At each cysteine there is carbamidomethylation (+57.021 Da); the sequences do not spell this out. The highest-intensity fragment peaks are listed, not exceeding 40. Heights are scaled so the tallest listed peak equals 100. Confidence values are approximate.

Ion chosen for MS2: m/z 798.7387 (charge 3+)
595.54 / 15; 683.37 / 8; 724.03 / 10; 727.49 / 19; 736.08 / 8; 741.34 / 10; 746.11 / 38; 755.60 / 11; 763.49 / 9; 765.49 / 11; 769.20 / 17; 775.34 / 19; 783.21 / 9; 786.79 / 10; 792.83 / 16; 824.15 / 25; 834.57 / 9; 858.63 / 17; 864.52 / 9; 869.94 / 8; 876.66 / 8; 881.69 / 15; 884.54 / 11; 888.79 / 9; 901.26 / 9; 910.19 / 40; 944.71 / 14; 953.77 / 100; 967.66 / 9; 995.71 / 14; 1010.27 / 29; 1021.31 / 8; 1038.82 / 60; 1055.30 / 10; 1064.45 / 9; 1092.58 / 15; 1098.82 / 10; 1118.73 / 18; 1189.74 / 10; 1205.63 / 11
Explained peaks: y11²⁺ 595.54; y13²⁺ 724.03; y7 727.49; y21³⁺ 746.11; prec-H2O³⁺ 792.83; y15²⁺ 824.15; b16²⁺ 834.57; y8 858.63; b17²⁺ 869.94; y16²⁺ 881.69; y17²⁺ 910.19; y18²⁺ 953.77; y9 995.71; y19²⁺ 1010.27; y20²⁺ 1038.82; y10 1092.58; y21²⁺ 1118.73; y11 1189.74; b12 1205.63
Candidate sequences:
#1 ASCGLSGDAERTPPHMAALILAR (high)
Mods: only the fixed ones
Molecular formula: C100H168N32O32S2
Monoisotopic mass: 2393.1944 Da
Share of listed intensity explained: 68%
From protein: N-acylneuraminate cytidylyltransferase (CMAS, A0A6J0VDE1)
Precursor neutral mass: 2393.194 Da
Order not fixed by the main ion series: A1-S2, A9-E10, R11-T12, A18-R23

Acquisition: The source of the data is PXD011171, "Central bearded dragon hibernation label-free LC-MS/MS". Source organism: Pogona vitticeps. Protein digestion was performed with trypsin. The spectra were recorded on Orbitrap Fusion Lumos. Fragment m/z values are accurate only to about 0.5.